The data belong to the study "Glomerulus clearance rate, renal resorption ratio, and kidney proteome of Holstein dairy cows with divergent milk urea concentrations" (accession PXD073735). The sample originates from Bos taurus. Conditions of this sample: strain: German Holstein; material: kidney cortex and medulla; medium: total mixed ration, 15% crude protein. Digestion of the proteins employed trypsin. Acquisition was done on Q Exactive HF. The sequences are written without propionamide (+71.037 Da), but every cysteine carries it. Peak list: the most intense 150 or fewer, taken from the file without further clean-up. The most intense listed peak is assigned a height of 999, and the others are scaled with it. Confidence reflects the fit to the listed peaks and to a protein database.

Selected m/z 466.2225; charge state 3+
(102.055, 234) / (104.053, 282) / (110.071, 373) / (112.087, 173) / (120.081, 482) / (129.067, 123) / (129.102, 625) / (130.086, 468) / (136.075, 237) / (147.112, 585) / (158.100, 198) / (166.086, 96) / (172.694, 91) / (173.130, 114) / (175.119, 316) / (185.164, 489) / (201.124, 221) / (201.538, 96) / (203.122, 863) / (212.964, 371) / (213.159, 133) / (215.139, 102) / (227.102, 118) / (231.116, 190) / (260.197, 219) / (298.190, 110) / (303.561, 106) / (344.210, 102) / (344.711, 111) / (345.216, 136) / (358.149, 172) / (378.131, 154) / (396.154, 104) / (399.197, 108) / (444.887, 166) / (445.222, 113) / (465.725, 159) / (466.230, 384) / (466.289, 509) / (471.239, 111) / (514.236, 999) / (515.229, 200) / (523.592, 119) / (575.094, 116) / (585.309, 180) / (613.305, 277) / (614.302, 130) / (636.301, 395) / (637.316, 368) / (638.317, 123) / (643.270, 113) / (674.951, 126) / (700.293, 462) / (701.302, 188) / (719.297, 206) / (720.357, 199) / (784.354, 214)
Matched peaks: 147.112 y1, 260.197 y2, 637.316 y5, 784.354 y6, 514.236 b4, 613.305 b5, 129.102 y1-H2O, 130.086 y1-NH3, 720.357 y6-CH4SO, 585.309 a5, 444.887 parent-CH4SO 3+, 378.131 int. DDF, 102.055 immonium E, 104.053 immonium M, 112.087 immonium R-NH3, 120.081 immonium F, 445.222 parent-CH4SO 3+ M+1, 638.317 y5 M+1
Candidates, best first:
  NRENVM[+15.9949]DDFLK - 99%
PTMs: oxidation on M6
Monoisotopic mass: 1395.6453 Da
Matched intensity: 41%
Bond coverage: 5 of 10
From protein: 6-phosphofructo-2-kinase/fructose-2,6-bisphosphatase 2 (PFKFB2, P26285)
Taxon: Bos taurus
Observed mass: 1395.646 Da
Order not fixed by the main ion series: N1-N4, D7-F9